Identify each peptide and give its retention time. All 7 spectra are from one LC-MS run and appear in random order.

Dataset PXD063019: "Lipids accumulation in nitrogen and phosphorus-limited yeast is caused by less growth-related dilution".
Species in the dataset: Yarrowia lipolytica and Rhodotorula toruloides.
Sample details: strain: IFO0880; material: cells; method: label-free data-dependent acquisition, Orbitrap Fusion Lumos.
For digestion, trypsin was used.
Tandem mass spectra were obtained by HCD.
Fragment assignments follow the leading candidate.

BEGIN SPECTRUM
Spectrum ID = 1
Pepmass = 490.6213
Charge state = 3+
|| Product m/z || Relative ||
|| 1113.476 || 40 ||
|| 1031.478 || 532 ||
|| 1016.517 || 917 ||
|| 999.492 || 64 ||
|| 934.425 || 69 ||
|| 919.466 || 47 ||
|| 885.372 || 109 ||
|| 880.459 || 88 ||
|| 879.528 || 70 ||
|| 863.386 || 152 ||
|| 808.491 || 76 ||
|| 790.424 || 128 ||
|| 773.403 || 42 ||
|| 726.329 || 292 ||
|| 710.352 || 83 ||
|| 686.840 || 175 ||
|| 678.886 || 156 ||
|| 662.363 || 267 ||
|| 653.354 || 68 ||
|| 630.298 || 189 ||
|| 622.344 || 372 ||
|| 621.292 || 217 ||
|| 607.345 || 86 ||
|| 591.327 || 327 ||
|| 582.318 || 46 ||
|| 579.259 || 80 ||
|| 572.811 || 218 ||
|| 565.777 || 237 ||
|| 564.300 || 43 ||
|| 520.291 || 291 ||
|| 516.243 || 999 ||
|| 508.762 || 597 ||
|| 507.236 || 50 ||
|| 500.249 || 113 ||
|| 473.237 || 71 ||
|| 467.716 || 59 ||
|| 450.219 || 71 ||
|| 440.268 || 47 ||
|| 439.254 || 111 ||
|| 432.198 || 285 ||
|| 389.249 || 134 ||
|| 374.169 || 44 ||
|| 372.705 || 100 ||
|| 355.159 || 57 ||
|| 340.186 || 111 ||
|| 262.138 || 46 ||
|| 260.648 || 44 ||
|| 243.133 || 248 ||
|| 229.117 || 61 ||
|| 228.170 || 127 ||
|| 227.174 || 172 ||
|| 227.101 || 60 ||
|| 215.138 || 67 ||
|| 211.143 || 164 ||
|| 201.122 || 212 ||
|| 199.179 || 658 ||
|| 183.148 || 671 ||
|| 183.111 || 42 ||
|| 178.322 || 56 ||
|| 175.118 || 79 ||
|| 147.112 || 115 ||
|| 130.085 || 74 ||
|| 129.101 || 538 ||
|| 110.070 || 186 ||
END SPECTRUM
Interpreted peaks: 175.118 y1 +R, 389.249 y3 +TI, 520.291 y4 +M, 260.648 y4++, 591.327 y5 +A, 662.363 y6 +A, 790.424 y7 +Q, 919.466 y8 +E, 1016.517 y9 +P, 508.762 y9++, 572.811 y10++ +K, 622.344 y11++ +V, 678.886 y12++ +I, 227.174 b2 +LI, 808.491 b7, 879.528 b8 +A, 440.268 b8++, 773.403 y7-NH3, 999.492 y9-NH3, 500.249 y9-NH3++, 564.300 y10-NH3++, 199.179 a2, 215.138 internal TI, 227.101 internal PE, 228.170 internal VK, 355.159 internal PEQ
First choice: LIVKPEQAAMTIR (99%)
Eluted at 48.8 min

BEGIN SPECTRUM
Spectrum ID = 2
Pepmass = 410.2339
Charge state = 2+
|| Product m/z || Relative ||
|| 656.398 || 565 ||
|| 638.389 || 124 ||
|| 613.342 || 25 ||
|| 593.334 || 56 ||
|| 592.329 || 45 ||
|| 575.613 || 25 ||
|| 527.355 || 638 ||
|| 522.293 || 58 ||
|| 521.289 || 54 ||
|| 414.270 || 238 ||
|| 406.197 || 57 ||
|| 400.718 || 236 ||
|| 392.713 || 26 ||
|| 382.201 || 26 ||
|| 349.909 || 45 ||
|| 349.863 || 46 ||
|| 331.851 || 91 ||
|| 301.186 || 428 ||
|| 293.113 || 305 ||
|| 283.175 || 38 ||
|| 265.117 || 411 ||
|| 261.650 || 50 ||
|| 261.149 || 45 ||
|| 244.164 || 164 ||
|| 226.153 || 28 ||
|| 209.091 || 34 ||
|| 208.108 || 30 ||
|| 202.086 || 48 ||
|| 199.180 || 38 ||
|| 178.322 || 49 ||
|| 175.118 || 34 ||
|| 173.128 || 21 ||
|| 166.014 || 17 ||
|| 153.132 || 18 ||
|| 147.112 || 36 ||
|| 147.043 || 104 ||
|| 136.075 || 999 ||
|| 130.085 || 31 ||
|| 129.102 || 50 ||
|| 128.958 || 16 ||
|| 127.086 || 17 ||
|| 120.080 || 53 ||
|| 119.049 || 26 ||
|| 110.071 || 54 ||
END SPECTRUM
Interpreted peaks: 147.112 y1 +K, 244.164 y2 +P, 301.186 y3 +G, 414.270 y4 +I, 527.355 y5 +I, 656.398 y6 +E, 293.113 b2 +YE, 406.197 b3 +I, 129.102 y1-H2O, 130.085 y1-NH3, 226.153 y2-H2O, 283.175 y3-H2O, 638.389 y6-H2O, 265.117 a2, 136.075 imm. Y
First choice: YEIIGPK (99%)
Eluted at 38.9 min

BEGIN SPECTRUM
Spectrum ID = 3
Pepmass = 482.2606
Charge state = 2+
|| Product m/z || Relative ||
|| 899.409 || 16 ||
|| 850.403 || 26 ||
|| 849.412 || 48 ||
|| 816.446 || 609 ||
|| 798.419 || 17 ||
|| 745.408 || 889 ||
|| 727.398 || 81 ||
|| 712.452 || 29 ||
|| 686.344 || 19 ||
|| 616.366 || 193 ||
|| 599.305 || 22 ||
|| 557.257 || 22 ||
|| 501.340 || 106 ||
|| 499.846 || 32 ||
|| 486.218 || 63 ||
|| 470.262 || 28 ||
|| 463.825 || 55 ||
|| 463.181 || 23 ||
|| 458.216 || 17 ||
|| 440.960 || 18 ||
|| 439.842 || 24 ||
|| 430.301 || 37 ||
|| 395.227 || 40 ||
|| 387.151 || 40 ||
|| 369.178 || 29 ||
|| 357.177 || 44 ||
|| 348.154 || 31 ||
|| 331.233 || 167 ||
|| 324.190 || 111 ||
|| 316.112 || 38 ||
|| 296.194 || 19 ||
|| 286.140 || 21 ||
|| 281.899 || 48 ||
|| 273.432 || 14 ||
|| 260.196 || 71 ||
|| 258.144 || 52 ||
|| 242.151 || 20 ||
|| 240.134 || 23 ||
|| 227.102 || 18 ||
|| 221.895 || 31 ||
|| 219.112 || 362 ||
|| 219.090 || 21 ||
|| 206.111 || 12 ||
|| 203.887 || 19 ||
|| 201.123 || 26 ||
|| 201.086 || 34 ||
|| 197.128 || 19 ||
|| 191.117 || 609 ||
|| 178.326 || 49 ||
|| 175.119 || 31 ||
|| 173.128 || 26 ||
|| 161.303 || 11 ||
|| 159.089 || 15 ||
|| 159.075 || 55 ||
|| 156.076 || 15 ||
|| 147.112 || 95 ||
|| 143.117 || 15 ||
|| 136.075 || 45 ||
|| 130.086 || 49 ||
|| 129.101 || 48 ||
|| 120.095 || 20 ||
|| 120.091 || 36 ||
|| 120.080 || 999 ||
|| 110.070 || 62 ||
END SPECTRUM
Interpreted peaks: 147.112 y1 +K, 260.196 y2 +L, 331.233 y3 +A, 430.301 y4 +V, 501.340 y5 +A, 616.366 y6 +D, 745.408 y7 +E, 816.446 y8 +A, 219.112 b2 +FA, 348.154 b3 +E, 463.181 b4 +D, 129.101 y1-H2O, 130.086 y1-NH3, 727.398 y7-H2O, 191.117 a2, 201.086 internal AE, 242.151 internal AVA, 286.140 internal DAV, 316.112 internal AED, 357.177 internal DAVA, 387.151 internal AEDA, 120.080 imm. F
First choice: FAEDAVALK (99%)
Eluted at 43.8 min

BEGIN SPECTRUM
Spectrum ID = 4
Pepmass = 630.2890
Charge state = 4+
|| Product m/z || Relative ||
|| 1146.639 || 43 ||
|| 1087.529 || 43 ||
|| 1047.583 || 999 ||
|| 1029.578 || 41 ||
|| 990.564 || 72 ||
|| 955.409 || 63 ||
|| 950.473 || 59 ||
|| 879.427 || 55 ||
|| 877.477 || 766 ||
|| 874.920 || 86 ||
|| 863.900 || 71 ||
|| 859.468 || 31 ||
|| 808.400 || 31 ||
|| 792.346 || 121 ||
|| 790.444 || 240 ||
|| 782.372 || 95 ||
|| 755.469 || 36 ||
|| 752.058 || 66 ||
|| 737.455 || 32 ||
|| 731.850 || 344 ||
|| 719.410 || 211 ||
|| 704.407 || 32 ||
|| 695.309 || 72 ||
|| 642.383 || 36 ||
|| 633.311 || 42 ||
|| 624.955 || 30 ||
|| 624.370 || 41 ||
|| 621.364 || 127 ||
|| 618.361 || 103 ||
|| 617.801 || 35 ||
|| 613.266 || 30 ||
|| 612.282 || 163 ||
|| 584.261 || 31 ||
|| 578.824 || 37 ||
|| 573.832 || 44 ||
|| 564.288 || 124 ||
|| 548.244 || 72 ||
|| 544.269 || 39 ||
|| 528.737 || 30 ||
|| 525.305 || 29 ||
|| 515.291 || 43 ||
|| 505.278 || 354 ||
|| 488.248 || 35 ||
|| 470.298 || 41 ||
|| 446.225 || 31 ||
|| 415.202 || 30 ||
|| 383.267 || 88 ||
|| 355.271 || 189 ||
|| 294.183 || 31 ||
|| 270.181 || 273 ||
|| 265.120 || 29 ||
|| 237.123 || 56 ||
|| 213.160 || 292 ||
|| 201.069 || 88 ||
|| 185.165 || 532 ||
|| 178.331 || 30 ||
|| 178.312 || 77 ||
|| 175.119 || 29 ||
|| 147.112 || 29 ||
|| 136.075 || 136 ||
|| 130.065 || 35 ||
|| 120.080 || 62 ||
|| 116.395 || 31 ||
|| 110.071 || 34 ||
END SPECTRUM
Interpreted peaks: 175.119 y1 +R, 548.244 y5, 695.309 y6 +F, 808.400 y7 +L, 879.427 y8 +A, 950.473 y9 +A, 1087.529 y10 +H, 544.269 y10++, 617.801 y11++ +F, 731.850 y13++ +PM, 782.372 y14++ +T, 863.900 y15++ +Y, 564.288 b6, 792.346 b7 +C(nem), 955.409 b8 +Y, 528.737 b9++ +T, 584.261 internal PMFHA, 110.071 imm. H, 120.080 imm. F, 136.075 imm. Y
First choice: AHGANLC(nem)YTPMFHAALFSGNDR (99%)
Probably co-isolated: IVGLSATLPNFK, charge 2, m/z 630.37; its peaks: 147.112 y1, 213.160 b2, 270.181 b3, 294.183 y2, 383.267 b4, 470.298 b5, 505.278 y4, 618.361 y5, 642.383 b7, 719.410 y6, 755.469 b8, 790.444 y7, 877.477 y8, 990.564 y9, 1047.583 y10
Eluted at 73.8 min

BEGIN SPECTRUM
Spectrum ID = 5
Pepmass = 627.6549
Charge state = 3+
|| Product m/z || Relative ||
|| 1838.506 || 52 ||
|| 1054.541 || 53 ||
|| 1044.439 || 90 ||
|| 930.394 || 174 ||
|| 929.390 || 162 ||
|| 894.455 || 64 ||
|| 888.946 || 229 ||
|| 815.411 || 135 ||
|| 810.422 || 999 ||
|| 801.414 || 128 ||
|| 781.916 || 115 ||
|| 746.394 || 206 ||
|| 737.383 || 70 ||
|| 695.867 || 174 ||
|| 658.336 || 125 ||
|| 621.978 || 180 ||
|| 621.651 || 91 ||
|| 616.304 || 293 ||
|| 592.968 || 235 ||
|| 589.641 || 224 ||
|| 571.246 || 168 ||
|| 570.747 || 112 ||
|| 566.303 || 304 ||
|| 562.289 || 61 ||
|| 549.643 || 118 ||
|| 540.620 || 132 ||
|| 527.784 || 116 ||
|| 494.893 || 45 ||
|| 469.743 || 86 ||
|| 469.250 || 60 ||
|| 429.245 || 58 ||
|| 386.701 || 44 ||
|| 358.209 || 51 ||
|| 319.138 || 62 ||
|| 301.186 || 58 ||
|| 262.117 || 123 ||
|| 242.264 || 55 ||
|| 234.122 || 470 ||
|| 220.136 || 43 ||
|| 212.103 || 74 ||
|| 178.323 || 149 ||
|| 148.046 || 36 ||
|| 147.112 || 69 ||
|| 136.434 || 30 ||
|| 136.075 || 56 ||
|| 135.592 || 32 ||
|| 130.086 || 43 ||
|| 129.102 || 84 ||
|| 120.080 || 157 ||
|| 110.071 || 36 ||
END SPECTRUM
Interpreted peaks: 147.112 y1 +K, 301.186 y3 +PG, 358.209 y4 +G, 429.245 y5 +A, 566.303 y6 +H, 894.455 y9 +GRD, 695.867 y13++, 746.394 y14++ +T, 781.916 y15++ +A, 810.422 y16++ +G, 540.620 y16+++, 589.641 y17+++ +F, 262.117 b2 +NF, 319.138 b3 +G, 658.336 b12++, 129.102 y1-H2O, 130.086 y1-NH3, 737.383 y14-H2O++, 801.414 y16-H2O++, 234.122 a2, 621.651 precursor-H2O+++, 621.978 precursor-NH3+++, 212.103 internal GPG, 110.071 imm. H, 120.080 imm. F
First choice: NFGATHFIVGRDHAGPGK (99%)
Eluted at 37.5 min

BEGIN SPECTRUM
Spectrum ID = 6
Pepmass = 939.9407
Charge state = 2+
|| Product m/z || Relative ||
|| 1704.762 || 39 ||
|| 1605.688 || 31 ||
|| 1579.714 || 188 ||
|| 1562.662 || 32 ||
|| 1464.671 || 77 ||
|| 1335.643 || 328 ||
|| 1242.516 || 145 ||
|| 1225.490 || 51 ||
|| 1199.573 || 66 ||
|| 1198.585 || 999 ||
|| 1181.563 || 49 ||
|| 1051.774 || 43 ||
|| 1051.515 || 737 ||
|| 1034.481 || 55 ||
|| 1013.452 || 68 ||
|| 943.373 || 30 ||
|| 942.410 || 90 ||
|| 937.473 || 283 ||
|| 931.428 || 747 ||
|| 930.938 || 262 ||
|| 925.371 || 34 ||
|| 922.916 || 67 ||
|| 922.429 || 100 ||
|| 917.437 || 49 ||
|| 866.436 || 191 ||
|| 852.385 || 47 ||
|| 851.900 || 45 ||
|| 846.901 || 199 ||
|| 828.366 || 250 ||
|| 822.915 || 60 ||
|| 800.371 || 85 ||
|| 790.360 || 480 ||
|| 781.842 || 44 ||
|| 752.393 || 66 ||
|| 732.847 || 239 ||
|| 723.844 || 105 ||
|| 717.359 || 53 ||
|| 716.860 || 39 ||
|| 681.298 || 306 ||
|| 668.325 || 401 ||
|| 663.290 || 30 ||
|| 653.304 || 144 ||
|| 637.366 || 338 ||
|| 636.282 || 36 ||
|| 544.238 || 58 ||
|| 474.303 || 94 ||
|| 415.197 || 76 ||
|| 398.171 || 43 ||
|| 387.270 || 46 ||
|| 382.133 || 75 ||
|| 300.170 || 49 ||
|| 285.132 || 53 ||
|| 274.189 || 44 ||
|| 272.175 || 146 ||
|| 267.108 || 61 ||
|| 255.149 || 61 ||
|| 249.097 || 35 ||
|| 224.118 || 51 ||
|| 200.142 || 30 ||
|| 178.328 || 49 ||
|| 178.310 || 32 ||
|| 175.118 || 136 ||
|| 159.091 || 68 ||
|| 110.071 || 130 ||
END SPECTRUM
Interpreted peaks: 175.118 y1 +R, 274.189 y2 +V, 387.270 y3 +I, 474.303 y4 +S, 637.366 y5 +Y, 752.393 y6 +D, 866.436 y7 +N, 937.473 y8 +A, 1051.515 y9 +N, 1198.585 y10 +F, 1335.643 y11 +H, 668.325 y11++, 732.847 y12++ +E, 1579.714 y13 +D, 790.360 y13++, 846.901 y14++ +L, 300.170 b2 +WL, 415.197 b3 +D, 544.238 b4 +E, 681.298 b5 +H, 828.366 b6 +F, 942.410 b7 +N, 1013.452 b8 +A, 1242.516 b10 +ND, 1605.688 b13 +YSI, 1704.762 b14 +V, 1034.481 y9-NH3, 1181.563 y10-NH3, 723.844 y12-H2O++, 781.842 y13-NH3++, 663.290 b5-H2O, 1225.490 b10-NH3, 272.175 a2, 653.304 a5, 800.371 a6, 930.938 precursor-H2O++, 931.428 precursor-NH3++, 249.097 internal EH-H2O, 267.108 internal EH, 285.132 internal HF, 382.133 internal DEH, 110.071 imm. H, 159.091 imm. W
First choice: WLDEHFNANDYSIVR (99%)
Eluted at 66.1 min

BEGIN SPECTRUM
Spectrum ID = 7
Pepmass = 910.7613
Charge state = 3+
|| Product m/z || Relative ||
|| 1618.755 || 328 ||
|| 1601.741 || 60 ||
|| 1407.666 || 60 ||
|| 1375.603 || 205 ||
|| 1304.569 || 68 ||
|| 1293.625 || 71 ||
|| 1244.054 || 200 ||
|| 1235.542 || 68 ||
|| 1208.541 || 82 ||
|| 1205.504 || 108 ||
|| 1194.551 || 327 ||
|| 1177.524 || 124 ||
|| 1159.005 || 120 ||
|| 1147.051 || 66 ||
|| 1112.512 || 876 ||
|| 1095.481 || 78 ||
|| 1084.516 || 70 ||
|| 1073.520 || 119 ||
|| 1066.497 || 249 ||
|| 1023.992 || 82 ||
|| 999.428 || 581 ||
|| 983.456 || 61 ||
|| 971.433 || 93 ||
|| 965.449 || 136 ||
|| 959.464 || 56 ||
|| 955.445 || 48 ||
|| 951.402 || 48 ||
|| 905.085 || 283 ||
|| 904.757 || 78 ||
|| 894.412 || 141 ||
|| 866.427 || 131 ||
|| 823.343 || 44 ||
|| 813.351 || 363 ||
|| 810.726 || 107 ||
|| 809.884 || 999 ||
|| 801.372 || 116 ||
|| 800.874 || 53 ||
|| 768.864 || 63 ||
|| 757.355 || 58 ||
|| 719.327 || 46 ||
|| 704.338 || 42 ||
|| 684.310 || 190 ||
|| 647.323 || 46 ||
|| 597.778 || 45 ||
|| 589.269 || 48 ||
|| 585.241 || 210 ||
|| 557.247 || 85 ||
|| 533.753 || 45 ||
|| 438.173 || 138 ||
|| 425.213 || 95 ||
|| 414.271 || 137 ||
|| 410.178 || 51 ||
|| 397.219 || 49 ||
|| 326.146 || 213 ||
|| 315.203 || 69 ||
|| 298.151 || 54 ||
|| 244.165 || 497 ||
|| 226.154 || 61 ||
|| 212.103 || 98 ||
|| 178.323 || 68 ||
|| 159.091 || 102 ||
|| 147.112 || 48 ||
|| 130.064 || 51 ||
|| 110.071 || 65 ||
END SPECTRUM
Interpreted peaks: 147.112 y1 +K, 244.165 y2 +P, 315.203 y3 +A, 414.271 y4 +V, 757.355 y6 +C(nem)D, 894.412 y7 +H, 965.449 y8 +A, 1066.497 y9 +T, 533.753 y9++, 1194.551 y10 +Q, 597.778 y10++, 1293.625 y11 +V, 1407.666 y12 +N, 704.338 y12++, 1618.755 y14 +PN, 809.884 y14++, 866.427 y15++ +I, 959.464 y16++ +W, 1023.992 y17++ +E, 1073.520 y18++ +V, 1147.051 y19++ +F, 810.726 y20+++ +H, 438.173 b4, 585.241 b5 +F, 684.310 b6 +V, 813.351 b7 +E, 999.428 b8 +W, 1112.512 b9 +I, 719.327 b12++ +PNN, 768.864 b13++ +V, 1159.005 b19++, 1208.541 b20++ +V, 1244.054 b21++ +A, 226.154 y2-H2O, 1177.524 y10-NH3, 589.269 y10-NH3++, 1601.741 y14-NH3, 800.874 y14-H2O++, 801.372 y14-NH3++, 1095.481 b9-NH3, 1235.542 b21-NH3++, 410.178 a4, 557.247 a5, 971.433 a8, 1084.516 a9, 904.757 precursor-H2O+++, 905.085 precursor-NH3+++, 212.103 internal PN, 326.146 internal PNN, 425.213 internal PNNV, 110.071 imm. H, 159.091 imm. W
First choice: NADHFVEWIPNNVQTAHC(nem)DVAPK (99%)
Eluted at 66.6 min